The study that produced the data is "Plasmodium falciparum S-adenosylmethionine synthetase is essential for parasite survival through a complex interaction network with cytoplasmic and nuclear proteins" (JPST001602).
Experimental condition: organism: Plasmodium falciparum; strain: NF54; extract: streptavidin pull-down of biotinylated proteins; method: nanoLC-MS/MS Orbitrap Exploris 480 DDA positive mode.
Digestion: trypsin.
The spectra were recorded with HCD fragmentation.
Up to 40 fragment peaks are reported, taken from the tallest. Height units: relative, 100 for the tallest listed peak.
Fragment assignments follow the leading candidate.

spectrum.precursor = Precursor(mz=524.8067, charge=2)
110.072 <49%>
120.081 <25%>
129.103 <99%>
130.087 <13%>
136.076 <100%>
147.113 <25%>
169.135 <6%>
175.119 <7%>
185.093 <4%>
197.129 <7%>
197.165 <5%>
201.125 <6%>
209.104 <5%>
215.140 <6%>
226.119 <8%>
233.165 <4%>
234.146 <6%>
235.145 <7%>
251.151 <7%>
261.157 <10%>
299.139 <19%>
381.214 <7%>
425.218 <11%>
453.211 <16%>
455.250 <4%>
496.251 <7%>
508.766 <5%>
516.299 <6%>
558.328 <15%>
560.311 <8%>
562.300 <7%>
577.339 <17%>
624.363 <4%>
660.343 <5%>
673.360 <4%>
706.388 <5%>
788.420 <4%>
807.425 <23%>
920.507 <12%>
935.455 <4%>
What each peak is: y1 +K (147.113) | y2 +S (234.146) | y3 +F (381.214) | y5 +PV (577.339) | y6 +E (706.388) | y7 +T (807.425) | y8 +L (920.507) | y1-H2O (129.103) | y1-NH3 (130.087) | y5-NH3 (560.311) | b4-NH3 (455.250) | precursor-NH3²⁺ (516.299) | immonium F (120.081)
Top hit: KLTEPVFSK - almost certain
Modifications: none
Monoisotopic mass: 1047.5964 Da
Error: +2.3 ppm
Intensity explained: 43%
Backbone bonds with an ion: 7 of 8
Peptide ends: one end was not made by the enzyme